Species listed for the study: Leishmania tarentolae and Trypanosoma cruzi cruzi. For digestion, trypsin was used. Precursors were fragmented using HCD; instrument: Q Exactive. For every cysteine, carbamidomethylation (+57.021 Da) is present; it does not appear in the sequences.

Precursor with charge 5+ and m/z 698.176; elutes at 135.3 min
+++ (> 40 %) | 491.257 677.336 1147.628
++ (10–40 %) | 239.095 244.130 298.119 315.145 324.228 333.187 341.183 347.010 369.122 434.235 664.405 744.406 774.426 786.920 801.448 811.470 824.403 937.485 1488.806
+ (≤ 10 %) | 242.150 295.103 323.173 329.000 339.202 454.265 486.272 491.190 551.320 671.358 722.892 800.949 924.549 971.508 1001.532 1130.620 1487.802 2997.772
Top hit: NKKQFQPQLFGQQWQLPDKPLLFWGTGTR, high, 90%
Formula: C164H244N44O41
Bond coverage: 12 of 28
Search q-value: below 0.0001
From protein: Kinteoplast poly(A) polymerase complex 1 subunit (LtaPh_3228700, A0A640KPE5)
Observed mass: 3485.844 Da
Fragment ions:
internal QL: 242.150
internal DK: 244.130
internal QW: 315.145
internal PLL: 324.228
y3+: 333.187
internal PQL: 339.202
internal PDK: 341.183
y4+: 434.235
internal LPDK: 454.265
internal PQLF: 486.272
y5+: 491.257
internal PDKPL: 551.320
internal PDKPLL: 664.405
y6+: 677.336
b12++: 722.892
y13++: 744.406
b6+: 774.426
b13++: 786.920
y14++: 800.949
y14++ isotope: 801.448
y7+: 824.403
y8+: 937.485
y10+: 1147.628
y13+: 1487.802
y13+ isotope: 1488.806